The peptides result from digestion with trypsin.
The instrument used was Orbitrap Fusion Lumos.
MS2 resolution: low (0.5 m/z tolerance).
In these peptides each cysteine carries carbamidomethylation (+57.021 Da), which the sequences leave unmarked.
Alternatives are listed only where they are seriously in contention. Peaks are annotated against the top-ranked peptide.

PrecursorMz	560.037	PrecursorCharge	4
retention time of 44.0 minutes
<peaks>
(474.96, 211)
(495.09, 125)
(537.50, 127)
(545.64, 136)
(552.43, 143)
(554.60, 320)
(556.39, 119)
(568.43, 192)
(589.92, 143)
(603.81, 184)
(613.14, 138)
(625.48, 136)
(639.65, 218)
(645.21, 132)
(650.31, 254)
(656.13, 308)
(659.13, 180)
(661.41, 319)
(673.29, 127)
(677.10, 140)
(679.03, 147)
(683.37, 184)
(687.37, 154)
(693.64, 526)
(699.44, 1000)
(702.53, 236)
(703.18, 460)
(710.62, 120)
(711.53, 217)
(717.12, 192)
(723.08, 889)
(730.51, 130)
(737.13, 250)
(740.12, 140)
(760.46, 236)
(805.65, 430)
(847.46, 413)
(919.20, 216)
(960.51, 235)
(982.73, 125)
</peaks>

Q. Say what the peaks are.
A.
661.41,y(7)
760.46,y(8) +V
847.46,y(9) +S
960.51,y(10) +I
673.29,y(13)++ +REV
737.13,y(14)++ +Q
805.65,y(15)++ +H
919.20,y(17)++ +NI
656.13,y(18)+++ +E
699.44,y(19)+++ +E
723.08,y(20)+++ +A
589.92,b(10)++
639.65,b(11)++ +V
730.51,b(13)-H2O++

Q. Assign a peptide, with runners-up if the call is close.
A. AAEENIHQREVISVDRSGGGL (prob. 99%)

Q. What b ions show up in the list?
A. b10 and b11.

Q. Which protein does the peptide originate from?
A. Glycerol-3-phosphate dehydrogenase (GPD2, A0A6J0UFA7), residues 707 to 727.

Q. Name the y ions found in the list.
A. y7, y8, y9, y10, y13, y14, y15, y17, y18, y19 and y20.